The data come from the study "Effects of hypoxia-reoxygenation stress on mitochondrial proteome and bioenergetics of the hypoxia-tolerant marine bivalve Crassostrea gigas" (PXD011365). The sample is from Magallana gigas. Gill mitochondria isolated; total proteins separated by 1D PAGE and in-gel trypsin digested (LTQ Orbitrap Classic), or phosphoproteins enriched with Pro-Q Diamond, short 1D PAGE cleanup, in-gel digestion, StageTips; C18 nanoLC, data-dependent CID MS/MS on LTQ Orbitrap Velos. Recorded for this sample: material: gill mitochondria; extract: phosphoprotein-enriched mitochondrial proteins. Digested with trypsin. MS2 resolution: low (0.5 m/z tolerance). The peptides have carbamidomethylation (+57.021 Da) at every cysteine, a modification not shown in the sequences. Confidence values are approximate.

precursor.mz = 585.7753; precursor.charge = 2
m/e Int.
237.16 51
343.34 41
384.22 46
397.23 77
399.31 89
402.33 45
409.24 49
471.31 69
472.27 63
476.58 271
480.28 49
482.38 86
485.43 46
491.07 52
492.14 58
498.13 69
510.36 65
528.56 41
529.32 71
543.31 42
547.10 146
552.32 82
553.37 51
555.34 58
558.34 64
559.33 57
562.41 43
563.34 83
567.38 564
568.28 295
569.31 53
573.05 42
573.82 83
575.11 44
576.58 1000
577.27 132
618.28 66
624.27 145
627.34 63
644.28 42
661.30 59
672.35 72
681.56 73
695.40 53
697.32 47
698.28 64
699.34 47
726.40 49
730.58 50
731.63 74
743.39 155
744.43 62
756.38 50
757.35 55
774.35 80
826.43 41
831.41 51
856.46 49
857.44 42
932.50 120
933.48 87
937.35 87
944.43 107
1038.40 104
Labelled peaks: 397.23 -> y3, 510.36 -> y4, 624.27 -> y5, 695.40 -> y6, 547.10 -> b6, 661.30 -> b7, 774.35 -> b8, 937.35 -> b9, 1038.40 -> b10, 492.14 -> y4-H2O, 529.32 -> b6-H2O, 644.28 -> b7-NH3, 756.38 -> b8-H2O, 757.35 -> b8-NH3, 576.58 -> prec-H2O^2+
Sequence: GTGPYANLYTN (confidence 0.99)
Formula: C52H75N13O18; Calculated mass: 1169.5353 Da; Mass error: +0.6 ppm; Explained intensity: 34%; Cleavages seen: 6 of 10; Precursor neutral mass: 1169.536 Da; Order not shown by the fragments: G1-Y5